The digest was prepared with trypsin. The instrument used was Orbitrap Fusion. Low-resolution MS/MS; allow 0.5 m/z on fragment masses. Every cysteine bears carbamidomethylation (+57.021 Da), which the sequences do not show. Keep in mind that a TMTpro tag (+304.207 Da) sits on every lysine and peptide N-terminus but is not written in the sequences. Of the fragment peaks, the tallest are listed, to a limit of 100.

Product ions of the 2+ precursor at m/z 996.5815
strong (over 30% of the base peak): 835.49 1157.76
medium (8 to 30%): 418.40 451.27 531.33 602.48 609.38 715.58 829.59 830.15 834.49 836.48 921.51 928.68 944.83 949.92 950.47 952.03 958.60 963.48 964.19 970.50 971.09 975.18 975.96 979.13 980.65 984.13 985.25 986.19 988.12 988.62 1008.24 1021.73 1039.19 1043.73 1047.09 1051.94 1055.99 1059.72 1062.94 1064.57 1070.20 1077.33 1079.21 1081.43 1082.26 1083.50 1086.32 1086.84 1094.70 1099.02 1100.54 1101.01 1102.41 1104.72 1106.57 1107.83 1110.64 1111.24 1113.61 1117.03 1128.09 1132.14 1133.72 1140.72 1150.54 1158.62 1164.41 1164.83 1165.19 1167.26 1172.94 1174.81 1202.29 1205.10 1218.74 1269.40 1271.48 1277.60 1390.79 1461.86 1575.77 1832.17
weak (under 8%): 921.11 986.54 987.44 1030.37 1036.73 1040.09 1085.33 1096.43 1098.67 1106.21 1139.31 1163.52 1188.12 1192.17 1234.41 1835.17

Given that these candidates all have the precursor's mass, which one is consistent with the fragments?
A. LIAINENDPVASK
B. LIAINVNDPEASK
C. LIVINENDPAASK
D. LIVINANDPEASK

Which one? B, LIAINVNDPEASK. Ion types: b and y; matched: 13 for A, 16 for B, 7 for C and 10 for D.

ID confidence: 99%
Interpreted peaks:
418.40 → b1
451.27 → y1
531.33 → b2
602.48 → b3
609.38 → y3
715.58 → b4
829.59 → b5
835.49 → y5
836.48 → y5 iso1
928.68 → b6
950.47 → y6
1064.57 → y7
1140.72 → b8-NH3
1157.76 → b8
1158.62 → b8 iso1
1277.60 → y9
1390.79 → y10
1461.86 → y11